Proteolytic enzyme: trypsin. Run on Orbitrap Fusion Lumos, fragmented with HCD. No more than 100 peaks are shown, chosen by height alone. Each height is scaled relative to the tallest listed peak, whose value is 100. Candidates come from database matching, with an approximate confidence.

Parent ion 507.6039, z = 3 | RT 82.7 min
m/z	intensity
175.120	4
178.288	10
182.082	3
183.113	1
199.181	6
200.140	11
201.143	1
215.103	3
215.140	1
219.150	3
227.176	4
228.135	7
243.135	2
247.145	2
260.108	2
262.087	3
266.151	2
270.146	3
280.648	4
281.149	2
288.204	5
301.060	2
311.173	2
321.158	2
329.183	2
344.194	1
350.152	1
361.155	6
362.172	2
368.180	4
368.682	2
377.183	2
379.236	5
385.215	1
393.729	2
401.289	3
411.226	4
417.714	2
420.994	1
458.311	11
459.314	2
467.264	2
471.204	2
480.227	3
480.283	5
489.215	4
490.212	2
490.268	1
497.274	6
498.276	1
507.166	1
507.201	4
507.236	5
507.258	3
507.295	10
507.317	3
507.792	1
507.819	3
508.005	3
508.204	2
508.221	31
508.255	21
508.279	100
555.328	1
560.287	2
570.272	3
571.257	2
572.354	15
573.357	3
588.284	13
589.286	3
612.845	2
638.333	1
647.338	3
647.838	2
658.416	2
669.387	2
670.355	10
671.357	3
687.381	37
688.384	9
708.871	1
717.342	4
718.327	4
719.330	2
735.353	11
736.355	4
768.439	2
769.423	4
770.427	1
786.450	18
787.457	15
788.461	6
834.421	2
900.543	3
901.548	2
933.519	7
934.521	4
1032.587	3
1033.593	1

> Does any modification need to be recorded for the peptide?
Yes, it has carbamidomethylation on C4.

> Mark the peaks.
687.381 [y_6], 508.221 [internal-TC(+57.02)VF], 786.450 [y_7], 787.457 [y_7 iso1], 572.354 [y_5], 588.284 [b_5], 735.353 [b_6], 458.311 [y_4], 200.140 [a_2], 670.355 [y_6-NH3], 688.384 [y_6 iso1], 933.519 [y_8], 228.135 [b_2], 199.181 [internal-LL-CO], 361.155 [internal-TC(+57.02)V], 788.461 [y_7 iso2], 288.204 [y_2], 717.342 [b_6-H2O], 934.521 [y_8 iso1], 175.120 [y_1], 227.176 [internal-LL], 769.423 [y_7-NH3], 736.355 [b_6 iso1], 718.327 [b_6-NH3], 489.215 [b_4], 262.087 [internal-TC(+57.02)], 589.286 [b_5 iso1], 647.338 [y_11^2+], 671.357 [y_6-NH3 iso1], 219.150 [internal-VF-CO], 401.289 [y_3], 215.103 [internal-VD], 573.357 [y_5 iso1], 1032.587 [y_9], 570.272 [b_5-H2O], 459.314 [y_4 iso1], 393.729 [y_7^2+], 647.838 [y_11^2+ iso1], 471.204 [b_4-H2O], 768.439 [y_7-H2O], 719.330 [b_6-NH3 iso1], 834.421 [b_7], 329.183 [b_3], 362.172 [internal-FVD], 467.264 [y_8^2+], 571.257 [b_5-NH3], 247.145 [internal-VF], 560.287 [a_5], 311.173 [b_3-H2O], 260.108 [internal-C(+57.02)V], 555.328 [y_5-NH3], 385.215 [y_7-NH3^2+], 1033.593 [y_9 iso1], 201.143 [a_2 iso1], 215.140 [internal-LT], 770.427 [y_7-NH3 iso1], 344.194 [y_6^2+], 638.333 [y_11-H2O^2+]

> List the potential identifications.
NLTC(+57.02)VFVDNGLLR
P(correct): 99%
Other candidates: none

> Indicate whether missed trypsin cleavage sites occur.
No.

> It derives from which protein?
GMP synthase [glutamine-hydrolyzing] (guaA, P64295), residues 254 to 266.